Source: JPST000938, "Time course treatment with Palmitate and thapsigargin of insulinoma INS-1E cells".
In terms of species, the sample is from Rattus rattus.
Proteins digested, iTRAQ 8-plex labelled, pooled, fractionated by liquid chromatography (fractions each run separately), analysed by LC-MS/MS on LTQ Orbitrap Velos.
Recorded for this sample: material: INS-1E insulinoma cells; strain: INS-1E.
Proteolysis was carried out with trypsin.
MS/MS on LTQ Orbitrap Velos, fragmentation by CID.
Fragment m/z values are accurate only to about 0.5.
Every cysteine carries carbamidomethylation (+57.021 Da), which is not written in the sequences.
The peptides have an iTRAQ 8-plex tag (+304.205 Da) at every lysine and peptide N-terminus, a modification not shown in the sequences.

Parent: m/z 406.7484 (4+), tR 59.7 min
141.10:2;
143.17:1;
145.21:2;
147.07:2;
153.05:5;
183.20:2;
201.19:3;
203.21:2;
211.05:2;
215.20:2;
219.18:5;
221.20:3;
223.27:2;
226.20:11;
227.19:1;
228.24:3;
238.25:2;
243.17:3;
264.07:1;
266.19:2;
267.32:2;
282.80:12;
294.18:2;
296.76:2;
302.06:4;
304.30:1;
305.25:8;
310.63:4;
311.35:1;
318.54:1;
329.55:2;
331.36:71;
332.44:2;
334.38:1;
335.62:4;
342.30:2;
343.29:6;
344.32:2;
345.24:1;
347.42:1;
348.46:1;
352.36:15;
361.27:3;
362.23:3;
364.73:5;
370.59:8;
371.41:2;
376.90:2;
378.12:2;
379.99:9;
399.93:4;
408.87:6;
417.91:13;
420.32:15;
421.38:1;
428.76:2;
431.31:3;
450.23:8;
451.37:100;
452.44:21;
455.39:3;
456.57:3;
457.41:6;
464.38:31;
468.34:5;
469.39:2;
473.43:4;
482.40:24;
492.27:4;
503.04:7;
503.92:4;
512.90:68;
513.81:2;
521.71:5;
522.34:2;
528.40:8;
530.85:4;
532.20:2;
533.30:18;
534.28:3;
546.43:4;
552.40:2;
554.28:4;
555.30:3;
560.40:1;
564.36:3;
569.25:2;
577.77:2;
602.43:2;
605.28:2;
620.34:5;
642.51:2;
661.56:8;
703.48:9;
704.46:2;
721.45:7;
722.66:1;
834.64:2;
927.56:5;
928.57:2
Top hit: DLSTIEPLK [toss-up, 50%]; or DISTLEPLK [toss-up, 50%]
I/L variants: identical fragment masses.
Neutral mass: 1622.964 Da
Peak identities, assuming the first:
mz,ion
451.37,y1
226.20,y1++
564.36,y2
282.80,y2++
661.56,y3
331.36,y3++
503.04,y6++
420.32,b1
533.30,b2
620.34,b3
721.45,b4
361.27,b4++
834.64,b5
417.91,b5++
482.40,b6++
530.85,b7++
602.43,b3-H2O
703.48,b4-H2O
352.36,b4-H2O++
421.38,b1 13C
534.28,b2 13C
704.46,b4-H2O 13C